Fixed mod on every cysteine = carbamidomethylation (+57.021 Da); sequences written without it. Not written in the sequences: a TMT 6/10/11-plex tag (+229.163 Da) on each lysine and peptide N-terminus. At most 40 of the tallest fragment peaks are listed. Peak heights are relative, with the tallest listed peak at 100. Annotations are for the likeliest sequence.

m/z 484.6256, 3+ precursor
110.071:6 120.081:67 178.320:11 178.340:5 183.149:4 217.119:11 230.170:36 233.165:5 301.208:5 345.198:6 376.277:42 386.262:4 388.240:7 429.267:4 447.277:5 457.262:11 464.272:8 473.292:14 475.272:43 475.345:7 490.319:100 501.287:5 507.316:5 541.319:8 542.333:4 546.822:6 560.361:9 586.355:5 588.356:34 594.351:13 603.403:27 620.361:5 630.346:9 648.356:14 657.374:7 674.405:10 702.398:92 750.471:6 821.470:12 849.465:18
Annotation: [(376.277, "y(1)"), (490.319, "y(2)"), (603.403, "y(3)"), (750.471, "y(4)"), (301.208, "b(1)"), (388.240, "b(2)"), (475.272, "b(3)"), (588.356, "b(4)"), (702.398, "b(5)"), (849.465, "b(6)"), (473.292, "y(2)-NH3"), (457.262, "b(3)-H2O"), (447.277, "a(3)"), (560.361, "a(4)"), (674.405, "a(5)"), (821.470, "a(6)"), (120.081, "Imm-F"), (230.170, "intact tag")]
Possible sequences:
1. ASSLNFLNK (firm)
Modifications: only the fixed ones | Error: +0.0 ppm | Species: Homo sapiens | Observed mass: 1450.855 Da

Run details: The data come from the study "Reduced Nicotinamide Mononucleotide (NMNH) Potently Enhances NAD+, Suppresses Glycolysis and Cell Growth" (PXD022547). Origin (species): Homo sapiens. Recorded for this sample: material: cultured cells. Proteolysis: trypsin. MS instrument: Orbitrap Fusion Lumos | fragmentation: HCD.